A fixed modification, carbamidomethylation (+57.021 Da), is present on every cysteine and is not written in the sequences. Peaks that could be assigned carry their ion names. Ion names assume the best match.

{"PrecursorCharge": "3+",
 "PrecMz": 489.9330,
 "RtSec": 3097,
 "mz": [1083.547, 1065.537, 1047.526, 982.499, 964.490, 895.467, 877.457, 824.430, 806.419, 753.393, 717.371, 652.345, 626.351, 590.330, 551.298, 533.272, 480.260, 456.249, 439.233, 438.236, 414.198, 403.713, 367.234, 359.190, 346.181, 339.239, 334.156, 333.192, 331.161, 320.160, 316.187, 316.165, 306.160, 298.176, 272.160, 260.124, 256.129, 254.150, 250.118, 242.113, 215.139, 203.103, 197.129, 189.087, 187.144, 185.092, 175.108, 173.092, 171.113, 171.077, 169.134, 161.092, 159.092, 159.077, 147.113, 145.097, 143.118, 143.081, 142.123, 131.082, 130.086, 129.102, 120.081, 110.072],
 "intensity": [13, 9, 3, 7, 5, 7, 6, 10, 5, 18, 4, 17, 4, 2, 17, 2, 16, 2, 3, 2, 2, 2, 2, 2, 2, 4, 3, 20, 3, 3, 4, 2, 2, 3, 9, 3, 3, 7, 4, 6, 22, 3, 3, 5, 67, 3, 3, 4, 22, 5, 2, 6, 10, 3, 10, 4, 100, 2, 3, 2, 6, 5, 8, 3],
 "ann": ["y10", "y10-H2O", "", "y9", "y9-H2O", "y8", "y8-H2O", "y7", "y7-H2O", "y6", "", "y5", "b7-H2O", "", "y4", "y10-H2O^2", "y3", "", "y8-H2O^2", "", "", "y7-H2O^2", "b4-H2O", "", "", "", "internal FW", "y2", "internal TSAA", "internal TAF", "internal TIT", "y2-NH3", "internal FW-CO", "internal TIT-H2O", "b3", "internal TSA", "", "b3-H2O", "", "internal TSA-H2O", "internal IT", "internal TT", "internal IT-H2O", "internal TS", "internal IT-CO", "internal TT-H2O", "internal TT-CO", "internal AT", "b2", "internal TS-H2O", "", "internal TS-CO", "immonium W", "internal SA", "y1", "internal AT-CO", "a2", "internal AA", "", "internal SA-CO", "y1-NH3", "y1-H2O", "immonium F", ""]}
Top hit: GITITSAATTAFWK (99%)
Modified residues: none; Chemical formula: C68H106N16O20; Protein match: Elongation factor G (fusA, Q0K611); Residues: 60-73; Organism: Cupriavidus necator; Order not fixed by the main ion series: G1-I2

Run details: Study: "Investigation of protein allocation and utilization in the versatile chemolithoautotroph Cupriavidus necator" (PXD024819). Sample source (organism): Cupriavidus necator H16. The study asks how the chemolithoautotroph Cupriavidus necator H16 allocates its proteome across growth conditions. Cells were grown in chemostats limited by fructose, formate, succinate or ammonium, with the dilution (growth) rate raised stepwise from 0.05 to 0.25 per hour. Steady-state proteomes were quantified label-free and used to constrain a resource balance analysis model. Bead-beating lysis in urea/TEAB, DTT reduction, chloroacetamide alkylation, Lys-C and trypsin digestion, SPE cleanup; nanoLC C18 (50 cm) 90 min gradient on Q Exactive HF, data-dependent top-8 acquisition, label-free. Sample details: strain: H16 (DSM 428); genome: GCA_000009285.2; material: whole cells; setting: chemostat steady state; medium: minimal medium, ammonium limitation (fructose carbon source); dilution rate: 0.20 per hour. The peptides result from digestion with trypsin. The measurements used Q Exactive HF as the mass spectrometer and HCD for fragmentation.